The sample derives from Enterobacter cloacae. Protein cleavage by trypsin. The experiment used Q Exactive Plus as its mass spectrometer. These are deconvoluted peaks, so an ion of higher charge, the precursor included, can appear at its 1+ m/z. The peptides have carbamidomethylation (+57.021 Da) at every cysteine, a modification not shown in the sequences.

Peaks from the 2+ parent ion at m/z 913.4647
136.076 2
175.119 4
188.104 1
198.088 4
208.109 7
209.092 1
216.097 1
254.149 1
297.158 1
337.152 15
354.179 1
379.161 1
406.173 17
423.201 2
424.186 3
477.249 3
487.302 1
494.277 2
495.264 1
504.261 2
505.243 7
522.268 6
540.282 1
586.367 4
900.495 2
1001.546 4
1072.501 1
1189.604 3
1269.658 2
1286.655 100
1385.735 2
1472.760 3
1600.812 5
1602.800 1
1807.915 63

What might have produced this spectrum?
QPQSVPGMTAQDVAAVAR
Confidence: 99%

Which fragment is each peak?
y1 = 175.12, int. QS-CO = 188.10, int. QS-H2O = 198.09, b2-H2O = 208.11, b2-NH3 = 209.09, int. QS = 216.10, int. VPG = 254.15, b3-NH3 = 337.15, b3 = 354.18, b4-H2O = 423.20, b4-NH3 = 424.19, y5 = 487.30, b5-H2O = 522.27, b5 = 540.28, y6 = 586.37, y9 = 900.50, y10 = 1001.55, y12 = 1189.60, y13 = 1286.66, y14 = 1385.74, y15 = 1472.76, y16 = 1600.81

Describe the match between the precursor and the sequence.
The calculated m/z comes out at 913.4649, for an error of -0.2 ppm.

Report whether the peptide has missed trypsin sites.
Missed cleavages: none.

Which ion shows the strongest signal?
m/z 1286.655 = y13; the last 13 residues (PGMTAQDVAAVAR), charge 1+.

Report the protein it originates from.
Virulence effector SrfC (HWQ14_15820, A0A7H8UGJ2), residues 167 to 184.